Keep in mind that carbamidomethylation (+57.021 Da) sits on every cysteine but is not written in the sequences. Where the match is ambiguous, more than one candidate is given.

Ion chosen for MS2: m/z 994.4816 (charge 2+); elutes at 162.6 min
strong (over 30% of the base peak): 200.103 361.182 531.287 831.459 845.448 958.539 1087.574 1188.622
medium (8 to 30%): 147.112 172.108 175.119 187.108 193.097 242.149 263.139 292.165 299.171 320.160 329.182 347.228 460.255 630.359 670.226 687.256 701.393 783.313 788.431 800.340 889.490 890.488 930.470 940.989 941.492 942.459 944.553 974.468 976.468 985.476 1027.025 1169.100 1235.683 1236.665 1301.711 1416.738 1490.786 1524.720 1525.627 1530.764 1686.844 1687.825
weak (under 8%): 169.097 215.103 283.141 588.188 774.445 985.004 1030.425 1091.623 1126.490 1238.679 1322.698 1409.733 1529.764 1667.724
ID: VDENNDLTELGSAVAVGER (99%)
Mods: none
Formula: C81H134N24O34
Calculated mass: 1986.9494 Da
Observed mass: 1986.949 Da
Residues whose order the peaks leave open: V1-D2, E3-N4, G17-E18
Assignments:
y(9): 845.448
y(12): 1188.622
y(3): 361.182
y(11): 1087.574
y(10): 958.539
y(5): 531.287
y(1): 175.119
y(13): 1301.711
y(8): 788.431
y(6): 630.359
y(4): 460.255
y(14): 1416.738
y(7): 701.393
b(6): 687.256
b(6)-NH3: 670.226
y(10)-NH3: 941.492
y(15): 1530.764
AVA internal: 242.149
p-H2O++: 985.476
a(2): 187.108
b(7): 800.340
b(7)-NH3: 783.313
LGSA internal: 329.182
b(2): 215.103
b(10)-NH3: 1126.490
b(9): 1030.425

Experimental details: Sample conditions: organism: Synechococcus; treatment: cyanophage infection. Digested with trypsin. MS instrument: Q Exactive | fragmentation: HCD.